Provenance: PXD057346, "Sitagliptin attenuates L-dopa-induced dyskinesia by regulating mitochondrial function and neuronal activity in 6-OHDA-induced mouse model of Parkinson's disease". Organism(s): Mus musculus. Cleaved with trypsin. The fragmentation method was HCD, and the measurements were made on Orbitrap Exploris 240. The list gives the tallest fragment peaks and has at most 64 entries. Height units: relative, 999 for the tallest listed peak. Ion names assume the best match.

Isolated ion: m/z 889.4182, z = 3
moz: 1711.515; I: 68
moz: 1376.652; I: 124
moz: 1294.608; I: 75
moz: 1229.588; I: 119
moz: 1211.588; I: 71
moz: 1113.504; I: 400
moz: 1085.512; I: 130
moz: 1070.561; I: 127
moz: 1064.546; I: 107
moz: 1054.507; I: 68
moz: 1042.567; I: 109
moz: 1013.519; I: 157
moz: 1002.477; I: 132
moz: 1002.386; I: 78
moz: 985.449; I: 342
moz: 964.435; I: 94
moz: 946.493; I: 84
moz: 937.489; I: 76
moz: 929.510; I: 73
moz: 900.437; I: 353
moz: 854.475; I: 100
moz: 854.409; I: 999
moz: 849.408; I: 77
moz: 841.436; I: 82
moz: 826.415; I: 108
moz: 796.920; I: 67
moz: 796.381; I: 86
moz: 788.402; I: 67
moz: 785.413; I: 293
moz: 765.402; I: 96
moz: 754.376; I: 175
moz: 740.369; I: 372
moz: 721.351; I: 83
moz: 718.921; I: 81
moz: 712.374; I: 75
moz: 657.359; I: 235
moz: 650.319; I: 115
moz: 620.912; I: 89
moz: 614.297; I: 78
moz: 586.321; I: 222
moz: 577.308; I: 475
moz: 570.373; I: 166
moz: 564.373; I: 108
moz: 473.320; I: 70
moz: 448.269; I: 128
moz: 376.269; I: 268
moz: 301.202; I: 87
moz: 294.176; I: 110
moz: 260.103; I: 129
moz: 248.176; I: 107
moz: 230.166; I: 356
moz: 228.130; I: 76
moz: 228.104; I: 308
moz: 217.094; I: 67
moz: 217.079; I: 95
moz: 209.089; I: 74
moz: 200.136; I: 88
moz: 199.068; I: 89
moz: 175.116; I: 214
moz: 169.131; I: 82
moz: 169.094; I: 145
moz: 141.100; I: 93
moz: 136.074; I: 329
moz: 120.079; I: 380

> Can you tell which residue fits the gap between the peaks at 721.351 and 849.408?
That is a gap of 128.057, so it matches glutamine (Q) (residue mass 128.059).

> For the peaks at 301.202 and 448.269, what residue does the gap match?
For a gap of 147.067, the match is phenylalanine (F), with residue mass 147.068.

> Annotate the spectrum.
b5 = 854.409, b3 = 577.308, b7 = 1113.504, imm F = 120.079, b4 = 740.369, intact tag = 230.166, y9-CH4SO = 900.437, b6 = 985.449, imm Y = 136.074, y8-CH4SO = 785.413, y7-CH4SO = 657.359, y6-CH4SO = 586.321, y1 = 175.116, y10-CH4SO = 1013.519, a7 = 1085.512, b2 = 448.269, y13-CH4SO = 1376.652, y12-CH4SO = 1229.588, y6 = 650.319, a5 = 826.415, y9 = 964.435, b1 = 301.202, y7 = 721.351, y8 = 849.408, a4 = 712.374

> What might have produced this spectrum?
* [TMT6plex]-AFEYNMQIFSELDQAGSM[Oxidation]LAR | 99%

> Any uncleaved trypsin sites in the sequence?
The peptide contains none.